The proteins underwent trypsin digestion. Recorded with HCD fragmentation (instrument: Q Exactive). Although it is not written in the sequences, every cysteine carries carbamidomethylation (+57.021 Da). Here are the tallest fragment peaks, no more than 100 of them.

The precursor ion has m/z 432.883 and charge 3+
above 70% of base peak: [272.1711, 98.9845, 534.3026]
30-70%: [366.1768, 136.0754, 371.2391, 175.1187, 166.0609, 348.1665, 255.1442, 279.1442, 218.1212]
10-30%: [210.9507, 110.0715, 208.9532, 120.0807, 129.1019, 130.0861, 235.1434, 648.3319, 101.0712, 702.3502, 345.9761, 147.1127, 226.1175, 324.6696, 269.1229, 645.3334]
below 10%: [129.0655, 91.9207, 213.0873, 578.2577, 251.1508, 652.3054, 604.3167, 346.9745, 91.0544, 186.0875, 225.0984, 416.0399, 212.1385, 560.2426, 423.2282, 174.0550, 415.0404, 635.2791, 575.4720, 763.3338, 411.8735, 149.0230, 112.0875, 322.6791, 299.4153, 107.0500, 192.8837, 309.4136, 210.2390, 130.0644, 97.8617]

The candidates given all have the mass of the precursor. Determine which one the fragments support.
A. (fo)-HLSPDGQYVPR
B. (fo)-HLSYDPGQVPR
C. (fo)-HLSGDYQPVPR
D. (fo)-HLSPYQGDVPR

The peptide is (fo)-HLSPDGQYVPR (A). Number of matched b and y ions: 10 for A, 6 for B, 6 for C and 6 for D.

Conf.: highly likely
Assignments: [(272.1711, "y2+"), (534.3026, "y4+"), (366.1768, "b3+"), (136.0754, "immonium Y"), (371.2391, "y3+"), (175.1187, "y1+"), (166.0609, "b1+"), (348.1665, "b3-H2O+"), (255.1442, "y2-NH3+"), (279.1442, "b2+"), (110.0715, "immonium H"), (101.0712, "immonium Q"), (702.3502, "y6-NH3+"), (645.3334, "y5-NH3+"), (213.0873, "int(PD)"), (578.2577, "b5+"), (251.1508, "a2+"), (186.0875, "int(GQ)"), (560.2426, "b5-H2O+"), (635.2791, "b6+"), (763.3338, "b7+"), (112.0875, "immonium R-NH3")]